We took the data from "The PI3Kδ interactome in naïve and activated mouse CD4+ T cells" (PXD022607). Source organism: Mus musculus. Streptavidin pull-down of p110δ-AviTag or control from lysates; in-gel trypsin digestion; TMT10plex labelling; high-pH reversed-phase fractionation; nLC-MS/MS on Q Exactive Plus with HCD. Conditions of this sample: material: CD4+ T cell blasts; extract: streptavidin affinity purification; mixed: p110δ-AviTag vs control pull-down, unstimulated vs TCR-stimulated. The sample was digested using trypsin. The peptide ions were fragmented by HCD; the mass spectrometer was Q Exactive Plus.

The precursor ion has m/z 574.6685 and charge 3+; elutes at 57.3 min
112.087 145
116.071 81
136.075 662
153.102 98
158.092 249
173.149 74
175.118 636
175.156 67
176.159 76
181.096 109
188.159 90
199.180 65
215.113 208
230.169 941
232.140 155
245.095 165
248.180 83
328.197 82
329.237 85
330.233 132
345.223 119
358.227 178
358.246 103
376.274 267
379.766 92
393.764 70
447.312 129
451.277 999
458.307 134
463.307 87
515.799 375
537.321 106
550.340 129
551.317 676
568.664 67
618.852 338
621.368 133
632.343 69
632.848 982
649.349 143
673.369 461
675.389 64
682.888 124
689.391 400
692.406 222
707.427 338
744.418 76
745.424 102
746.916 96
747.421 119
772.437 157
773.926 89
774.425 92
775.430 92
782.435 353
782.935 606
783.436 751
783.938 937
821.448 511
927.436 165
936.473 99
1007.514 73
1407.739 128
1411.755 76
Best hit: (tmt)-QK(tmt)ADEAYLIGR
Est. probability: 0.99
Modified residues: a TMT 6/10/11-plex tag on the N-terminus and a TMT 6/10/11-plex tag on K2 | Molecular formula: C71[13C]8H130N18[15N]2O22 | Mass error: -2.4 ppm | Precursor neutral mass: 1720.984 Da | Order not fixed by the main ion series: none
Assigned peaks: b4++ = 451.277 | b7++ = 632.848 | tag ion = 230.169 | b6++ = 551.317 | immonium Y = 136.075 | y1+ = 175.118 | y7+ = 821.448 | K(tmt)ADE internal = 673.369 | b8++ = 689.391 | b5++ = 515.799 | y1-NH3+ = 158.092 | y6+ = 692.406 | y2-NH3+ = 215.113 | b1+ = 358.227 | y2+ = 232.140 | immonium R-NH3 = 112.087 | y4+ = 458.307 | y5+ = 621.368 | a1+ = 330.233 | y10++ = 682.888 | y3+ = 345.223 | b2++ = 358.246 | y8+ = 936.473 | y3-NH3+ = 328.197 | y9+ = 1007.514 | b3++ = 393.764 | p-H2O+++ = 568.664